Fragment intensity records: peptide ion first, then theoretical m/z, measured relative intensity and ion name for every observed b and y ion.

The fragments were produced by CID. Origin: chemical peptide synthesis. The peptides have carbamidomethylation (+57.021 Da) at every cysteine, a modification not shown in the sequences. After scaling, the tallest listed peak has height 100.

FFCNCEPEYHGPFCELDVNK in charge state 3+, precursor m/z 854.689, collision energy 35
295.144	4	b2
359.193	1	y6++
360.224	4	y3
439.208	2	y7++
455.175	6	b3
475.251	3	y4
569.218	4	b4
588.335	3	y5
589.779	1	y10++
658.309	7	y11++
692.758	5	b10++
717.378	3	y6
721.269	1	b11++
729.248	3	b5
739.840	22	y12++
843.329	7	b13++
877.408	2	y7
917.409	15	y15++
923.345	2	b14++
955.344	4	b7
987.866	4	b15++
997.425	23	y16++
1054.446	63	y17++
1084.386	3	b8
1101.921	7	b17++
1121.530	7	y9
1134.461	100	y18++
1151.456	4	b18++
1178.551	12	y10
1207.996	8	y19++
1315.610	3	y11
1384.509	2	b10
1704.769	1	y14

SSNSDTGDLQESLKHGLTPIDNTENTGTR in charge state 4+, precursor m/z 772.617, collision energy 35
276.167	2	y2
333.188	3	y3
376.146	3	b4
389.688	2	y7++
434.236	6	y4
446.710	2	y8++
491.173	5	b5
504.223	3	y9++
533.913	1	b15+++
548.279	27	y5
552.920	2	b16+++
585.299	3	y16+++
590.615	2	b17+++
592.221	3	b6
609.291	13	y11++
622.994	1	y17+++
624.297	3	b18+++
649.242	3	b7
652.004	2	y18+++
656.648	2	b19+++
659.815	5	y12++
677.321	23	y6
694.343	9	b20+++
695.019	8	y19+++
716.357	10	y13++
731.836	5	b14++
732.685	11	b21+++
737.705	9	y20+++
744.868	10	y14++
764.269	100	b8
778.369	2	y7
800.366	5	b15++
804.382	12	b23+++
813.398	3	y15++
828.877	3	b16++
832.749	11	y23+++
847.396	22	b24+++
866.432	20	y24+++
877.353	2	b9
885.419	14	b17++
892.412	8	y8
904.774	28	y25+++
919.093	6	b26+++
933.987	45	y17++
935.943	16	b18++
938.100	8	b27+++
971.783	41	b28+++
977.503	4	y18++
984.469	2	b19++
1000.810	4	y28+++
1005.412	3	b10
1007.439	7	y9
1041.011	10	b20++
1042.024	8	y19++
1098.524	12	b21++
1120.523	1	y10
1155.546	8	b22++
1206.070	3	b23++
1217.576	2	y11
1220.109	3	y22++
1270.591	3	b24++

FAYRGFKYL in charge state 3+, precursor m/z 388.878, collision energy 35
219.113	11	b2
295.165	4	y2
371.687	2	b6++
435.735	1	b7++
473.761	97	y7++
509.279	100	y8++
517.266	4	b8++

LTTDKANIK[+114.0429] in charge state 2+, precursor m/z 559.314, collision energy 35
215.139	11	b2
261.156	75	y1
280.158	1	b5++
372.698	2	b7++
374.240	23	y2
401.725	2	y6++
429.240	4	b8++
431.214	7	b4
452.248	28	y7++
488.283	10	y3
502.772	100	y8++
630.346	13	b6
687.415	8	y5
744.389	19	b7
802.442	11	y6
857.473	80	b8
903.489	47	y7
1004.537	4	y8

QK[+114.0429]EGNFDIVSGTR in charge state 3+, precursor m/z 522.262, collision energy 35
175.119	3	y1
260.148	7	y5++
276.167	3	y2
316.690	9	y6++
333.188	46	y3
371.204	2	b2
374.203	3	y7++
409.693	7	b6++
420.220	100	y4
447.738	6	y8++
467.207	40	b7++
500.246	5	b3
504.759	4	y9++
519.289	4	y5
573.283	45	b9++
597.791	2	y11++
616.799	44	b10++
632.373	19	y6
645.310	2	b11++
671.311	4	b5
695.833	1	b12++
718.860	1	y12++
747.400	10	y7
818.379	3	b6
933.406	9	b7
1046.490	4	b8

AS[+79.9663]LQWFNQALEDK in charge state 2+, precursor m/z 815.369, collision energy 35
262.140	12	y2
391.182	26	y3
409.206	2	y7++
480.185	7	b4
482.740	1	y8++
504.266	26	y4
575.304	25	y5
639.809	17	y10++
666.265	17	b5
696.351	18	y11++
703.362	21	y6
779.851	3	y12++
817.405	9	y7
927.376	5	b7
964.473	67	y8
1055.435	4	b8
1126.472	3	b9
1150.553	100	y9
1239.556	3	b10
1278.611	12	y10
1368.598	4	b11
1483.625	3	b12

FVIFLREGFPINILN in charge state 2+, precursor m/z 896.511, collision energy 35
360.228	1	b3
473.272	4	y4
507.297	1	b4
620.381	2	b5
660.379	1	b11++
683.409	61	y6
716.901	12	y12++
773.943	59	b13++
776.482	7	b6
822.977	2	y14++
830.477	50	y7
905.524	6	b7
962.546	16	b8
1016.541	4	y9
1109.614	100	b9
1172.642	6	y10
1206.667	1	b10
1285.726	2	y11
1319.751	14	b11
1432.795	3	y12
1433.794	6	b12
1546.878	8	b13

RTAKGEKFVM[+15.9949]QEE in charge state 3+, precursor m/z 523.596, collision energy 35
258.156	4	b2
277.103	6	y2
322.180	4	b6++
329.193	4	b3
386.227	16	b7++
405.162	12	y3
457.288	20	b4
459.761	50	b8++
509.296	30	b9++
514.310	12	b5
552.197	12	y4
556.750	2	y9++
582.813	40	b10++
620.798	4	y10++
643.352	6	b6
646.843	100	b11++
651.265	2	y5
711.364	82	b12++
771.447	2	b7
798.334	2	y6

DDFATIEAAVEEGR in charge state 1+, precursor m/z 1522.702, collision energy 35
589.294	3	y5
660.331	5	y6
731.368	61	y7
792.341	4	b7
860.411	6	y8
863.378	2	b8
934.415	5	b9
973.495	5	y9
1033.484	2	b10
1074.543	5	y10
1145.580	8	y11
1292.648	100	y12
1407.675	36	y13